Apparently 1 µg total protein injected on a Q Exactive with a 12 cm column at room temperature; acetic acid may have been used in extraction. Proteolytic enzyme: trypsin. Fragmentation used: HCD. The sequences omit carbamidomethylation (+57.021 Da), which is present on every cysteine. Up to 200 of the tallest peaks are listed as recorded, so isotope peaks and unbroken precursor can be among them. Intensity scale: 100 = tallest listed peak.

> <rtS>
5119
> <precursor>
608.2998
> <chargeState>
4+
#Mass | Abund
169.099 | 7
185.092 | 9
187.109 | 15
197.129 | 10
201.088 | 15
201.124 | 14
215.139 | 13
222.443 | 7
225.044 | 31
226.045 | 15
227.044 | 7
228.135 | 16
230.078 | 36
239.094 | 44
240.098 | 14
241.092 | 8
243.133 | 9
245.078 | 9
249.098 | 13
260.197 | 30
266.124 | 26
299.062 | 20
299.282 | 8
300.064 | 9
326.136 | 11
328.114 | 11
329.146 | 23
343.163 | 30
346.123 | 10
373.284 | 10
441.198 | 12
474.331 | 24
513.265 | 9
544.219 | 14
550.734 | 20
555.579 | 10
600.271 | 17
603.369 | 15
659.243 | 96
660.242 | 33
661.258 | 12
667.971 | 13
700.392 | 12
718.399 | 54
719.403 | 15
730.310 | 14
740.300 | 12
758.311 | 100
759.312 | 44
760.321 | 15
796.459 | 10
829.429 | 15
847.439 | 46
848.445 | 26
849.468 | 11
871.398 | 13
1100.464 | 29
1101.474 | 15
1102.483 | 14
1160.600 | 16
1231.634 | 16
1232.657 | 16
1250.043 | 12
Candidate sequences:
1) HQYDDVLNDVAAELEDETLLK, probability 99%
Modifications: none
Formula: C105H164N26O40
Calculated mass: 2429.1598 Da
Intensity explained: 73%
Bonds covered: 14 of 20
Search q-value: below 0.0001
Observed mass: 2429.170 Da
Peaks accounted for: 197.129 -> internal TL-H2O, 201.088 -> internal AE, 215.139 -> internal TL, 228.135 -> internal LN, 230.078 -> internal ND, 243.133 -> internal EL, 245.078 -> internal ED, 249.098 -> b2-NH3, 260.197 -> y2, 266.124 -> b2, 328.114 -> internal DET-H2O, 329.146 -> internal NDV, 343.163 -> internal LND, 346.123 -> internal DET, 373.284 -> y3, 474.331 -> y4, 544.219 -> b4, 550.734 -> b9++, 600.271 -> b10++, 603.369 -> y5, 659.243 -> b5, 660.242 -> b5 13C, 700.392 -> y6-H2O, 718.399 -> y6, 719.403 -> y6 13C, 740.300 -> b6-H2O, 758.311 -> b6, 759.312 -> b6 13C, 760.321 -> b6 13C2, 829.429 -> y7-H2O, 847.439 -> y7, 848.445 -> y7 13C, 871.398 -> b7, 1100.464 -> b9, 1101.474 -> b9 13C, 1102.483 -> b9 13C2, 1160.600 -> y10, 1231.634 -> y11